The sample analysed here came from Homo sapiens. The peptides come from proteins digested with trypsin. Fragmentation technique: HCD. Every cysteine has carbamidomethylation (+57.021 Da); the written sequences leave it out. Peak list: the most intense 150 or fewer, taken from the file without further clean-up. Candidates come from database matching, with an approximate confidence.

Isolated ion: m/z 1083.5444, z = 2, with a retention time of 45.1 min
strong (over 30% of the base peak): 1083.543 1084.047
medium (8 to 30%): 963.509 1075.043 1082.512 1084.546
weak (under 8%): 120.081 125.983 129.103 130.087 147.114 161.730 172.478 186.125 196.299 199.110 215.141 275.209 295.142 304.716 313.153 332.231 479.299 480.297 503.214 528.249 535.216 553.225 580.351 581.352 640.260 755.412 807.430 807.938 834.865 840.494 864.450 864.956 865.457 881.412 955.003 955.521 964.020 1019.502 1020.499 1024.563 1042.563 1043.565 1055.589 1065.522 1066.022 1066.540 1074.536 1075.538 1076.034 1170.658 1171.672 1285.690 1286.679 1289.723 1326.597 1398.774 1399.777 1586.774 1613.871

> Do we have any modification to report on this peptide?
Yes, list cyclisation to pyroglutamate on the N-terminus.

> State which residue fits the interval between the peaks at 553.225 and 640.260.
For a gap of 87.035, the match is serine (S), with residue mass 87.032.

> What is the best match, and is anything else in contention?
(pyro)-QEPTNSQIDKSDFITFGKK (high)

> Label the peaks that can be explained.
| m/z | ion |
|---|---|
| 147.11 | y1 |
| 275.21 | y2 |
| 332.23 | y3 |
| 479.30 | y4 |
| 580.35 | y5 |
| 840.49 | y7 |
| 955.52 | y8 |
| 1042.56 | y9 |
| 1170.66 | y10 |
| 1285.69 | y11 |
| 1398.77 | y12 |
| 1613.87 | y14 |
| 807.43 | y14++ |
| 864.45 | y15++ |
| 963.51 | y17++ |
| 553.23 | b5 |
| 640.26 | b6 |
| 881.41 | b8 |
| 1326.60 | b12 |
| 129.10 | y1-H2O |
| 130.09 | y1-NH3 |
| 1024.56 | y9-H2O |
| 755.41 | y13-NH3++ |
| 955.00 | y17-NH3++ |
| 1019.50 | y18-NH3++ |
| 535.22 | b5-H2O |
| 1074.54 | precursor-H2O++ |
| 1075.04 | precursor-NH3++ |
| 1083.54 | precursor++ |
| 186.13 | internal GK |
| 199.11 | internal PT |
| 215.14 | internal IT |
| 295.14 | internal PTN-H2O |
| 313.15 | internal PTN |
| 120.08 | imm F |
| 581.35 | y5 isotope |
| 807.94 | y14++ isotope |
| 864.96 | y15++ isotope |
| 865.46 | y15++ 2nd isotope |
| 1043.57 | y9 isotope |
| 1075.54 | precursor-NH3++ isotope |
| 1076.03 | precursor-NH3++ 2nd isotope |
| 1084.05 | precursor++ isotope |
| 1084.55 | precursor++ 2nd isotope |
| 1399.78 | y12 isotope |

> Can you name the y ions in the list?
y1, y2, y3, y4, y5, y7, y8, y9, y10, y11, y12, y14, y15 and y17.

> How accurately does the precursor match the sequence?
Referenced to the computed m/z of 1083.5393, the error is +4.7 ppm.